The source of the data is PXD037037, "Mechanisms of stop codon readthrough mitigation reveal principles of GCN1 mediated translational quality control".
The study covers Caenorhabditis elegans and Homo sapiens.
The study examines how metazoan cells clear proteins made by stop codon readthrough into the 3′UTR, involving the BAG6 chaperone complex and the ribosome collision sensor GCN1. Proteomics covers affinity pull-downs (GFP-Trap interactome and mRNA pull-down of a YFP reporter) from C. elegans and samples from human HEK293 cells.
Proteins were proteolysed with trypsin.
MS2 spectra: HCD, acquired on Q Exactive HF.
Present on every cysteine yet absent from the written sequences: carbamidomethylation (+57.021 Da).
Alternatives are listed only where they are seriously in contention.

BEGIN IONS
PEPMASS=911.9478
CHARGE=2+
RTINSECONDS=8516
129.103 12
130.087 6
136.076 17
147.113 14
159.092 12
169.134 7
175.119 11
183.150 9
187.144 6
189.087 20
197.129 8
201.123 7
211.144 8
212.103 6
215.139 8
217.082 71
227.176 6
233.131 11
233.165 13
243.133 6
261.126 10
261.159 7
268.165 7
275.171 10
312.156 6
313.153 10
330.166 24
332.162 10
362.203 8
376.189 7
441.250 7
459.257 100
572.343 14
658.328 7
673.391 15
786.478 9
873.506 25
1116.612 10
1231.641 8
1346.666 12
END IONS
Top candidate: SELFDDGWSLTLPSGAK
Confidence in the match: confident, 99%
Chemical formula: C82H123N19O28
Mass error: +1.4 ppm
Explained intensity: 84%
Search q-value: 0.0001
Protein match: C2H2-type domain-containing protein (znf-622, Q18037)
Taxon: Caenorhabditis elegans
Fragment ions: y5 459.26, b2 217.08, y9 873.51, b3 330.17, a2 189.09, y7 673.39, y6 572.34, y1 147.11, internal LF-CO 233.17, y13 1346.67, y1-H2O 129.10, immonium W 159.09, y11 1116.61, internal PSGA 313.15, y3 275.17, y8 786.48, internal LP-CO 183.15, internal LT-H2O 197.13, y12 1231.64, internal LP 211.14, internal LT 215.14, y4 362.20, y2-NH3 201.12, internal LFD 376.19, internal LF 261.16, y5-H2O 441.25, internal EL 243.13, y1-NH3 130.09, b3-H2O 312.16, internal LT-CO 187.14